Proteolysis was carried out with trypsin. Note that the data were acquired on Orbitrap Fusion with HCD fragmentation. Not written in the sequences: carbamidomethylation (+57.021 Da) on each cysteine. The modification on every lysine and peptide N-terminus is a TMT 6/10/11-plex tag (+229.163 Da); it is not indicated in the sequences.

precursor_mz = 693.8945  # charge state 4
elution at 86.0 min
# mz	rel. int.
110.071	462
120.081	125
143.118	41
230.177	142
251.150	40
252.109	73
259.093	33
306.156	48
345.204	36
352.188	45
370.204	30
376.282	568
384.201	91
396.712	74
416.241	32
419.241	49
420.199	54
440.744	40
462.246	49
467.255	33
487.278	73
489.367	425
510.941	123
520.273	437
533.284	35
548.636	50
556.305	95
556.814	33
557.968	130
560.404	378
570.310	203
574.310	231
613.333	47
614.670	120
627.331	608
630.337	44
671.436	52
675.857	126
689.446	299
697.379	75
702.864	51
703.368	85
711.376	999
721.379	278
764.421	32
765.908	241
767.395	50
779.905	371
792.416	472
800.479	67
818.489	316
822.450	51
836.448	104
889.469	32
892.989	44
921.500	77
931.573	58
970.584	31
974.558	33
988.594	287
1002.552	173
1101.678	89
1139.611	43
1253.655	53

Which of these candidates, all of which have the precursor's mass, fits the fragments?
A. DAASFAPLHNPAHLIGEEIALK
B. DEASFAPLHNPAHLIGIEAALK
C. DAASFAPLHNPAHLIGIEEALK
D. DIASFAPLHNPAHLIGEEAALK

C, that is, DAASFAPLHNPAHLIGIEEALK.

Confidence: 99%
Ions assigned:
immonium H 110.071
immonium F 120.081
int(LH) 251.150
int(HN) 252.109
int(EE) 259.093
int(PAH) 306.156
b1 345.204
y1 376.282
b2 416.241
int(APLH) 419.241
int(HNPA) 420.199
int(PLHN) 462.246
b3 487.278
y2 489.367
b13^3+ 520.273
b14^3+ 557.968
y3 560.404
b9^2+ 570.310
b4 574.310
b16^3+ 614.670
b10^2+ 627.331
int(PLHNPA) 630.337
y4-18 671.436
b11^2+ 675.857
y4 689.446
b12-17^2+ 702.864
b5-18 703.368
b12^2+ 711.376
b5 721.379
a6 764.421
b13^2+ 779.905
b6 792.416
y5-18 800.479
y5 818.489
b14^2+ 836.448
b7 889.469
b15^2+ 892.989
b16^2+ 921.500
y6 931.573
y7-18 970.584
a8 974.558
y7 988.594
b8 1002.552
y8 1101.678
b9 1139.611
b10 1253.655